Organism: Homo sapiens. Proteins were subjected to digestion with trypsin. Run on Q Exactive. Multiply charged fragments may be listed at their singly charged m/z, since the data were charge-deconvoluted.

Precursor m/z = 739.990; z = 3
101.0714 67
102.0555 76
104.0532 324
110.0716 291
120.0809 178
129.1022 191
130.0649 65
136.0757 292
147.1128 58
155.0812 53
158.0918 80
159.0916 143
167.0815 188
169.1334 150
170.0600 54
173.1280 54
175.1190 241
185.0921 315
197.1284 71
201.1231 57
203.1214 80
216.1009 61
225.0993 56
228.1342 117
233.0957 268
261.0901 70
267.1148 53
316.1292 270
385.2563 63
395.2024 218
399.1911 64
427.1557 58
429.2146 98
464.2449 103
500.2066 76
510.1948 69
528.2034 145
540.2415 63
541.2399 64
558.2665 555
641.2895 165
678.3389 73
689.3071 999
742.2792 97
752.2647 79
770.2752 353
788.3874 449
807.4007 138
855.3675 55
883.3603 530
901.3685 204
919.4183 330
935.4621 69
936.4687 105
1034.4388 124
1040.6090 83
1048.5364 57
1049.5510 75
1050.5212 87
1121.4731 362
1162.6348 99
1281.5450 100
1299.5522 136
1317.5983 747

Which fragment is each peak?
175.1190 (y1 +R); 395.2024 (y3 +GY); 558.2665 (y4 +Y); 689.3071 (y5 +M); 919.4183 (y7 +MV); 1034.4388 (y8 +D); 1121.4731 (y9 +S); 1317.5983 (y11 +PV); 261.0901 (b2 +EM); 901.3685 (b8); 1299.5522 (b12); 158.0918 (y1-NH3); 541.2399 (y4-NH3); 770.2752 (b7-H2O); 883.3603 (b8-H2O); 540.2415 (b10-H2O²⁺); 1281.5450 (b12-H2O); 102.0555 (a1); 233.0957 (a2); 169.1334 (int. PV-CO); 197.1284 (int. PV); 225.0993 (int. SH); 427.1557 (int. DSSH); 104.0532 (immonium M); 110.0716 (immonium H); 136.0757 (immonium Y)

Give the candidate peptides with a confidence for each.
1. EMTDSSHIPVSDMVMYGYR | 0.99

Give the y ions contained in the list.
y1, y3, y4, y5, y7, y8, y9 and y11.

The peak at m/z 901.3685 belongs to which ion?
The ion b8 accounts for m/z 901.3685: the first 8 residues (EMTDSSHI), charge 1+.

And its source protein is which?
Bifunctional polynucleotide phosphatase/kinase (PNKP, Q96T60), residues 465 to 483.